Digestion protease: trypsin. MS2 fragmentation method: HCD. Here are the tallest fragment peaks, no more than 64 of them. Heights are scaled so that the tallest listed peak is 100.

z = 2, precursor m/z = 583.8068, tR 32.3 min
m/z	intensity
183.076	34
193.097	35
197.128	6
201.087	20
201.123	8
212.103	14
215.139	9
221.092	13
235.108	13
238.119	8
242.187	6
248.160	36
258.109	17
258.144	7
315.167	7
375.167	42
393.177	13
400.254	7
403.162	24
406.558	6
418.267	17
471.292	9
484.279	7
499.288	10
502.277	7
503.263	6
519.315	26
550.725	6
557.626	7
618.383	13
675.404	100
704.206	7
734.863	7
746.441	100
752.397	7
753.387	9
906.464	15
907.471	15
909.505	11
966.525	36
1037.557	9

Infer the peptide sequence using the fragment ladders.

Precursor at m/z 583.8068 and 2+, hence neutral mass 1165.599 Da.

The y ions, taken from the C-terminus, build up from water plus a proton (19.018):
y2 248.160: +229.142 = a mass that would fit K + T
y4 418.267: +170.107 = a mass that would fit A + V, or G + L/I
y5 519.315: +101.048 = T
y6 618.383: +99.068 = V
y7 675.404: +57.021 = G
y8 746.441: +71.037 = A
y9 909.505: +163.064 = Y
y10 966.525: +57.020 = G
y11 1037.557: +71.032 = A
The last y ion falls 129.05 short of MH+, which corresponds to E

Start at 1.007 (a proton) and follow the b series from the N-terminus:
b2 201.087: +200.080 = a mass that would fit A + E, or C + P
b3 258.109: +57.022 = G

From these steps alone: EAGYAGVT[170.107 Da][229.142 Da].

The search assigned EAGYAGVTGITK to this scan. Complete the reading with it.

The gap of 170.107 is GI, calculated 170.106.
The gap of 229.142 is TK, calculated 229.143.
The whole peptide comes to 1165.598 Da, against 1165.599 measured.

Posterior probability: 99%
Interpreted peaks: b2-H2O (183.076), int. GY-CO (193.097), int. IT-H2O (197.128), b2 (201.087), int. VT (201.123), int. IT (215.139), int. GY (221.092), int. YA (235.108), y2 (248.160), b3 (258.109), int. GVT (258.144), int. GVTG (315.167), y4-H2O (400.254), b4-H2O (403.162), y4 (418.267), y5 (519.315), y6 (618.383), y7 (675.404), y8 (746.441), y9 (909.505), y10 (966.525), y11 (1037.557)